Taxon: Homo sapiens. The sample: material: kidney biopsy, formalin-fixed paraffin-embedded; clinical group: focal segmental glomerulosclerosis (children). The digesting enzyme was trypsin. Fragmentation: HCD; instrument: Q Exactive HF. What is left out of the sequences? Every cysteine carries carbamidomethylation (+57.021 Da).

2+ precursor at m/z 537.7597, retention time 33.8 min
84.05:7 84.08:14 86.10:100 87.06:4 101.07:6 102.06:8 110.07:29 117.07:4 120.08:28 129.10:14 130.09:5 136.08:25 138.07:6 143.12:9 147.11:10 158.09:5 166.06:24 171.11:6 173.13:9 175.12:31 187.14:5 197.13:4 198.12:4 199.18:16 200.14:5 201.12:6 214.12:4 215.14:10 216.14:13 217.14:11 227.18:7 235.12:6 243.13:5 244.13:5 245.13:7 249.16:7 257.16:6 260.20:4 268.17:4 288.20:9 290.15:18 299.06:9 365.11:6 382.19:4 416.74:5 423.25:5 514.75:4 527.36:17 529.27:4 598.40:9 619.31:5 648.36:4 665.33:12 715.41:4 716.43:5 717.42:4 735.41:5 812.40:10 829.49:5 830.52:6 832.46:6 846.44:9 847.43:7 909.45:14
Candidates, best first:
1. (fo)-HPFFLDDR (probable, 90%)
Error: +11.0 ppm | Intensity explained: 46% | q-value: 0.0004 | Protein: Acid ceramidase (ASAH1, Q13510) | Location: 326-333 | Neutral mass: 1073.505 Da | Order not fixed by the main ion series: F4-D6
Ion assignments: 175.12 y1; 290.15 y2; 665.33 y5; 812.40 y6; 909.45 y7; 166.06 b1; 158.09 y1-NH3; 138.07 a1; 235.12 a2; 382.19 a3; 217.14 int. PF-CO; 245.13 int. PF; 86.10 imm(L/I); 110.07 imm(H); 120.08 imm(F)